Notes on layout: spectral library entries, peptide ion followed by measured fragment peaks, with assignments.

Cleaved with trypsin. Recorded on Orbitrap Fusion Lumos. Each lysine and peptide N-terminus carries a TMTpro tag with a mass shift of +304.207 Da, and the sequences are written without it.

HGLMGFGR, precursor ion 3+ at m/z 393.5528
1098.422|1
1089.960|1
1067.254|1
1019.663|1
745.466|1
737.375|30 [y7+]
720.356|2 [y7-NH3+]
680.354|9 [y6+]
612.380|8 [b3+]
584.382|5 [a3+]
577.256|2
567.270|71 [y5+]
550.246|5 [y5-NH3+]
549.262|2
548.374|12
532.342|11
504.347|4
499.295|64 [b2+]
471.300|3 [a2+]
451.321|5
442.273|21 [b1+]
436.230|68 [y4+]
419.258|17
419.204|8 [y4-NH3+]
414.278|11 [a1+]
401.195|6
379.208|7 [y3+]
362.182|8 [y3-NH3+]
336.137|3 [internal MGF]
306.693|5 [b3++]
305.214|15 [cleaved tag]
304.231|2
302.153|2 [internal GLM]
292.696|27
250.151|53 [b2++]
236.154|18
232.140|4 [y2+]
226.822|21
221.640|100 [b1++]
215.114|12 [y2-NH3+]
207.643|69
175.119|9 [y1+]
158.092|7 [y1-NH3+]
143.118|7
120.081|6 [imm(F)]
110.071|15 [imm(H)]
P(correct): 99%

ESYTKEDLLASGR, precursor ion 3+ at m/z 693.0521
1794.889|6
1768.901|31
1766.905|26
1762.889|18
1754.863|10
1750.882|6
1693.865|6
1692.858|4
1690.853|3
1675.833|2
1643.899|2 [y12+]
1618.823|2
1611.820|2
1489.772|4
1488.778|3
1486.765|2
1393.797|2 [y10+]
1307.652|5
1306.650|5
1304.641|2
1300.643|2
1292.750|2 [y9+]
961.514|100
960.510|59
958.508|38
952.504|10
924.491|14
886.970|5
879.987|5 [b10++]
877.963|2
860.442|6 [y8+]
844.473|8 [b9++]
822.449|12 [y12++]
802.429|2
787.930|17 [b8++]
787.432|1
785.401|4 [b4+]
778.930|3 [y11++]
745.403|2
731.392|39
730.888|2
687.048|5 [parent-H2O+++]
684.352|6 [b3+]
673.874|5 [b6++]
616.377|48 [y6+]
521.288|5 [b2+]
503.292|5 [y5+]
481.924|2
434.257|11 [b1+]
406.262|2 [a1+]
400.568|1
390.209|6 [y4+]
388.288|1
373.182|3 [y4-NH3+]
319.172|6 [y3+]
305.214|4 [cleaved tag]
302.145|3 [y3-NH3+]
233.186|2
232.139|2 [y2+]
230.170|13
226.834|1
226.819|14
215.113|2 [y2-NH3+]
175.119|5 [y1+]
P(correct): 99%